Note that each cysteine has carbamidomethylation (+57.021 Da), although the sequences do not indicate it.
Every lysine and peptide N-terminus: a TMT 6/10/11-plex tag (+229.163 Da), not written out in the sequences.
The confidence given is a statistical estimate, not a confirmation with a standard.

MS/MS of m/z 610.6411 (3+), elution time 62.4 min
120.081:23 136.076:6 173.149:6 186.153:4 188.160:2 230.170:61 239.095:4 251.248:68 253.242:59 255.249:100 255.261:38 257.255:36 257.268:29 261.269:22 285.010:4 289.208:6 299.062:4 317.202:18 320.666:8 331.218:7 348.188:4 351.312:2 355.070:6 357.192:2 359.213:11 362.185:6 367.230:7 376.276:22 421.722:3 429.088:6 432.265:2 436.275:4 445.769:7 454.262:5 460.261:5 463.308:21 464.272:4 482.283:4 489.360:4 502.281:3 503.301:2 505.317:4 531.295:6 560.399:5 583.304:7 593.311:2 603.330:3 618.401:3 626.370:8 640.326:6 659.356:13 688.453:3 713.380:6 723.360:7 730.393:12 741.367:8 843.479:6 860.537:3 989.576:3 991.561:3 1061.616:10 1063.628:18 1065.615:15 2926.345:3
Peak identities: 376.276 -> y1 +K, 463.308 -> y2 +S, 626.370 -> y3 +Y, 367.230 -> b1 +H, 454.262 -> b2 +S, 583.304 -> b3 +E, 640.326 -> b4 +G, 320.666 -> b4^2+, 741.367 -> b5 +T, 723.360 -> b5-H2O, 362.185 -> b5-H2O^2+, 713.380 -> a5, 120.081 -> immonium F, 136.076 -> immonium Y, 230.170 -> intact tag
Proposed sequence: HSEGTFSNDYSK
Reliability: 0.99
Runners-up: nothing close
Modifications: only the fixed ones | Chemical formula: C74[13C]8H122N18[15N]2O27 | Error: +0.9 ppm | Matched intensity: 25% | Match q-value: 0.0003 | Measured neutral mass: 1828.901 Da | Residues the ladder does not order: F6-D9
Apparently also in the isolation window: ETAQALK, charge 2, m/z 609.88; its peaks: 460.261 -> b2, 489.360 -> y2, 531.295 -> b3, 560.399 -> y3, 659.356 -> b4, 688.453 -> y4, 730.393 -> b5, 843.479 -> b6, 860.537 -> y6

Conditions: The biological material was derived from Cyprinodon variegatus. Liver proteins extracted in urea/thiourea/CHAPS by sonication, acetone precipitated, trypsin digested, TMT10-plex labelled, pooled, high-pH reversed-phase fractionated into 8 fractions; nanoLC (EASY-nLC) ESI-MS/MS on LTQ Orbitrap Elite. Conditions of this sample: run type: fraction series; material: liver; sex: male; TMT mix: 5 ethinyl estradiol 100 ng/L pools and 5 solvent control (DMSO) pools; time: 7 days exposure. Protease used: trypsin. Acquisition instrument: LTQ Orbitrap Elite.